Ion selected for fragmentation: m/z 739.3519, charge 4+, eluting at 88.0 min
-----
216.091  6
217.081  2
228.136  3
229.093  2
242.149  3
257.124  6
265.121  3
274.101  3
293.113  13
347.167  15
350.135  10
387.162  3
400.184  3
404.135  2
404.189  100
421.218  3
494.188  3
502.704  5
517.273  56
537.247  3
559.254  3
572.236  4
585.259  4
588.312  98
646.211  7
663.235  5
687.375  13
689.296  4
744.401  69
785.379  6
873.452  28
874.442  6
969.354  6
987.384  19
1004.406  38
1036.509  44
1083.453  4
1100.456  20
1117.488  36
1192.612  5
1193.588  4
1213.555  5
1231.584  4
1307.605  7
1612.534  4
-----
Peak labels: [(217.081, "int TD"), (228.136, "int LN"), (229.093, "int NN"), (242.149, "int AIG"), (265.121, "int YE-CO"), (274.101, "int TDG"), (293.113, "int YE"), (347.167, "y3"), (350.135, "int YEG"), (387.162, "y4-NH3"), (404.189, "y4"), (517.273, "y5"), (588.312, "y6"), (646.211, "b7-NH3"), (663.235, "b7"), (687.375, "y7"), (744.401, "y8"), (873.452, "y9"), (987.384, "b10-NH3"), (1004.406, "b10"), (1036.509, "y10"), (1100.456, "b11-NH3"), (1117.488, "b11"), (1192.612, "y12"), (1213.555, "b12-NH3"), (1307.605, "y13")]
What it could be:
1) SGGMSNELNNIISQTTDGVYEGVAIGGDR (prob. 0.90)
Elemental formula: C121H196N36O48S
Theoretical neutral mass: 2953.3723 Da
Precursor error: +2.1 ppm
Explained intensity: 88%
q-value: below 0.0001
Protein: ATP citrate synthase (acl1, A0A8S8ZNB4)
Residues: 223-251

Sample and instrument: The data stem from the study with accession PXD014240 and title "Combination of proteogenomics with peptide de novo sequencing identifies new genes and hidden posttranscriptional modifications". The sample derives from Sordaria macrospora. The sample: strain: R19027 (wild type); genotype: wild type; genome: PRJNA391581; material: mycelium; time: 7 days; medium: BMM liquid medium; method: trypsin digestion, pH 8. The digest was prepared with trypsin.